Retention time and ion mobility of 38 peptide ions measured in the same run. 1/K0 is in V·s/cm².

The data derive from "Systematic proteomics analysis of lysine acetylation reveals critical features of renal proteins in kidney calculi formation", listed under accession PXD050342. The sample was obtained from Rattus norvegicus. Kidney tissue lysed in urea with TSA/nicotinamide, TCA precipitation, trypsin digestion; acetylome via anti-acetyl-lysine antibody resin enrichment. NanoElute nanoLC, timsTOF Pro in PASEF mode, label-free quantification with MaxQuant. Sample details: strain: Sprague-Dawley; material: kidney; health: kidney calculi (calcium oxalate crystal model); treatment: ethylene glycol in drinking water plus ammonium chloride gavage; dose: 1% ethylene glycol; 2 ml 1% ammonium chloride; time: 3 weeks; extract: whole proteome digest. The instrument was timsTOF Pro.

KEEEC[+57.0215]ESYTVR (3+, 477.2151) RT 9.2 min; 1/K0 = 0.783
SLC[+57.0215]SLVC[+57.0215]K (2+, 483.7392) RT 29.9 min; 1/K0 = 0.830
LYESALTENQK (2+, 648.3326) RT 22.8 min; 1/K0 = 0.961
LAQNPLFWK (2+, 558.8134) RT 58.0 min; 1/K0 = 0.890
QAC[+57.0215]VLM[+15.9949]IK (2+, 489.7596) RT 29.7 min; 1/K0 = 0.877
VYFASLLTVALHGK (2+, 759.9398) RT 79.3 min; 1/K0 = 1.133
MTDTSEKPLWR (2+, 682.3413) RT 24.2 min; 1/K0 = 1.013
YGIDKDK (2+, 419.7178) RT 7.8 min; 1/K0 = 0.800
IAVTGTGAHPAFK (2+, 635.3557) RT 22.1 min; 1/K0 = 1.004
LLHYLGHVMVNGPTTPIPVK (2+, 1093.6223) RT 55.3 min; 1/K0 = 1.305
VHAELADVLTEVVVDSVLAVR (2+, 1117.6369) RT 89.6 min; 1/K0 = 1.290
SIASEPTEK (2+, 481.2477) RT 8.8 min; 1/K0 = 0.838
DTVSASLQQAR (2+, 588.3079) RT 20.4 min; 1/K0 = 0.905
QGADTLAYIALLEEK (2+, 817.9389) RT 80.7 min; 1/K0 = 1.101
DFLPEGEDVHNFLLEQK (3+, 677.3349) RT 72.0 min; 1/K0 = 0.875
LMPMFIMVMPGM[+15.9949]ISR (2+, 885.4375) RT 83.2 min; 1/K0 = 1.117
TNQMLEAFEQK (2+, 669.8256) RT 46.7 min; 1/K0 = 0.978
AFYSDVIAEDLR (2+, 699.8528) RT 65.1 min; 1/K0 = 0.997
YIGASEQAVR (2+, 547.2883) RT 15.5 min; 1/K0 = 0.888
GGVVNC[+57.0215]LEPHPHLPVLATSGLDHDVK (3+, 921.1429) RT 55.3 min; 1/K0 = 1.186
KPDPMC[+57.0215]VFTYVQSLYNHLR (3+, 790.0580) RT 80.3 min; 1/K0 = 1.027
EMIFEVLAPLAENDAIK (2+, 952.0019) RT 82.0 min; 1/K0 = 1.167
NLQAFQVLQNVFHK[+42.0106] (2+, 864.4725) RT 80.5 min; 1/K0 = 1.185
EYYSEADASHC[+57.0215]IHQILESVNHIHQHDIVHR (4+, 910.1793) RT 64.0 min; 1/K0 = 1.105
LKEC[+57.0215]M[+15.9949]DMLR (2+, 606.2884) RT 15.3 min; 1/K0 = 0.946
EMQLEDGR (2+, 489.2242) RT 14.6 min; 1/K0 = 0.838
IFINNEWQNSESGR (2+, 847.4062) RT 44.0 min; 1/K0 = 1.097
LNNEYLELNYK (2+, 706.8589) RT 47.4 min; 1/K0 = 1.009
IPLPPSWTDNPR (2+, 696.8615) RT 56.7 min; 1/K0 = 1.014
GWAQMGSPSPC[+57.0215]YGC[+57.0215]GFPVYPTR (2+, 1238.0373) RT 69.0 min; 1/K0 = 1.307
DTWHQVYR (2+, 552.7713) RT 19.5 min; 1/K0 = 0.890
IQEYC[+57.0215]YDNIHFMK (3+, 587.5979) RT 46.7 min; 1/K0 = 0.877
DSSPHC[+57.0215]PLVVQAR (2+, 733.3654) RT 23.4 min; 1/K0 = 1.019
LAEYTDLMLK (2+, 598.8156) RT 55.5 min; 1/K0 = 0.935
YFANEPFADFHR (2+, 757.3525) RT 49.8 min; 1/K0 = 1.037
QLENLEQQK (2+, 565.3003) RT 14.4 min; 1/K0 = 0.913
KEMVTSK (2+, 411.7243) RT 6.3 min; 1/K0 = 0.780
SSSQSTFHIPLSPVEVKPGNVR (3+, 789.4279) RT 54.5 min; 1/K0 = 1.019